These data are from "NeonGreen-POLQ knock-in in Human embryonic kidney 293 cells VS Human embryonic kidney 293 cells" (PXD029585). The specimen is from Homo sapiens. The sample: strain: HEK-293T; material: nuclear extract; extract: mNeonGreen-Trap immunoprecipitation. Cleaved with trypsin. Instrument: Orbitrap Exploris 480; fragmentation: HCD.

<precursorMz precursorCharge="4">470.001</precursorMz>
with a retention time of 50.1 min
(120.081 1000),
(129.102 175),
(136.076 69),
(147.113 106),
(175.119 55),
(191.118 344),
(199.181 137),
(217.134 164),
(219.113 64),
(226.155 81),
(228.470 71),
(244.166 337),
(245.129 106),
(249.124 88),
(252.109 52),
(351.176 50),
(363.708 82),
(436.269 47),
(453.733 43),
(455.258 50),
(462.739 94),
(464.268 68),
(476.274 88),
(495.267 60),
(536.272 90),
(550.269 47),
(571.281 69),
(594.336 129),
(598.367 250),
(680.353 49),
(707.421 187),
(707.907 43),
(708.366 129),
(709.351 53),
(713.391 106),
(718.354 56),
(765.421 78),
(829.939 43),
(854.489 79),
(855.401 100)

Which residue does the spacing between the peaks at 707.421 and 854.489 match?
Gap 147.068: phenylalanine (F), residue mass 147.068.

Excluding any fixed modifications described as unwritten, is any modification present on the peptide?
None to report.

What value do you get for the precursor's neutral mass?
1875.975 Da, where the mass equals 4 times (m/z − 1.00728).

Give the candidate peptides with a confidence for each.
AFEDGLRHPFIVNHPK, 99%

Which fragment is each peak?
| m/z | ion |
|---|---|
| 120.081 | imm. F |
| 191.118 | y_3++ |
| 244.166 | y_2 |
| 707.421 | y_6 |
| 129.102 | y_1-H2O |
| 217.134 | PF-CO internal |
| 594.336 | y_5 |
| 245.129 | PF internal |
| 147.113 | y_1 |
| 476.274 | y_8++ |
| 226.155 | y_2-H2O |
| 854.489 | y_7 |
| 765.421 | y_13++ |
| 219.113 | b_2 |
| 495.267 | y_4 |
| 252.109 | NH internal |
| 351.176 | VNH internal |
| 829.939 | y_14++ |
| 707.907 | y_12++ |

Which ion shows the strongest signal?
For m/z 120.081, the assignment is imm. F: the immonium ion of phenylalanine.

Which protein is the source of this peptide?
Double-stranded RNA-specific adenosine deaminase (ADAR, P55265), residues 1090 to 1105.

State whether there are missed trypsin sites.
1 missed: after R7.